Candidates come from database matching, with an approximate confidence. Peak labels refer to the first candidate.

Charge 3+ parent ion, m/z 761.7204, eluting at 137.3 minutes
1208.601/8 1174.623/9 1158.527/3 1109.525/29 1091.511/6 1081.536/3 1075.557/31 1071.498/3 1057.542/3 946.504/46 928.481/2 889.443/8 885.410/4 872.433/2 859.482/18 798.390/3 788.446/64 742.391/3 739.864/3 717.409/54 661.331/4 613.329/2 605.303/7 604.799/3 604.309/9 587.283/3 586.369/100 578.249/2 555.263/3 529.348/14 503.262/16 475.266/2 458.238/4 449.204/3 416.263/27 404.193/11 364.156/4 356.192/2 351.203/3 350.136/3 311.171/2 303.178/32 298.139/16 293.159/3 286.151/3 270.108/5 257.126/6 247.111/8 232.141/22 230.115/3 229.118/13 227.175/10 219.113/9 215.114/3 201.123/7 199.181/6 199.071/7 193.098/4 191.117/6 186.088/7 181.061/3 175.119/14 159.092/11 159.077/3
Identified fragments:
- y1 +R, 175.12
- y2 +G, 232.14
- y3 +A, 303.18
- y4 +L, 416.26
- y5 +L, 529.35
- y6 +G, 586.37
- y7 +M, 717.41
- y8 +A, 788.45
- y9 +A, 859.48
- y11 +ES, 1075.56
- y12 +V, 1174.62
- b2 +FA, 219.11
- b4 +GQ, 404.19
- b5 +V, 503.26
- b6 +T, 604.31
- b7 +G, 661.33
- b9 +VE, 889.44
- b11 +GY, 1109.53
- b12 +V, 1208.60
- y2-NH3, 215.11
- y3-NH3, 286.15
- y11-H2O, 1057.54
- b6-NH3, 587.28
- b8-H2O, 742.39
- b11-H2O, 1091.51
- a2, 191.12
- a5, 475.27
- a11, 1081.54
- internal-TG, 159.08
- internal-GQ, 186.09
- internal-LL-CO, 199.18
- internal-VT, 201.12
- internal-LL, 227.18
- internal-VE, 229.12
- internal-SAA, 230.12
- internal-AGQ, 257.13
- internal-EGY, 350.14
- internal-AGQV, 356.19
- internal-VEGY, 449.20
Peptide: FAGQVTGVEGYVESAAMGLLAGR (secure, 99%)
Formula: C100H159N27O32S | Mass error: +1.2 ppm | Intensity explained: 79% | Bonds covered: 17 of 22 | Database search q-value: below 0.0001 | From protein: Methylenetetrahydrofolate--tRNA-(uracil-5-)-methyltransferase TrmFO (trmFO, A1B9F0) | Protein's organism: Paracoccus denitrificans | Measured neutral mass: 2282.139 Da

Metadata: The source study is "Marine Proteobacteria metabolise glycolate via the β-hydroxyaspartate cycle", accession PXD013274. Sample organism: Paracoccus denitrificans PD1222. Recorded for this sample: strain: PD1222; material: cells; time: mid-exponential phase; extract: SDS lysate, tryptic peptides (SP3). Enzyme used for proteolysis: trypsin. MS used: Q Exactive.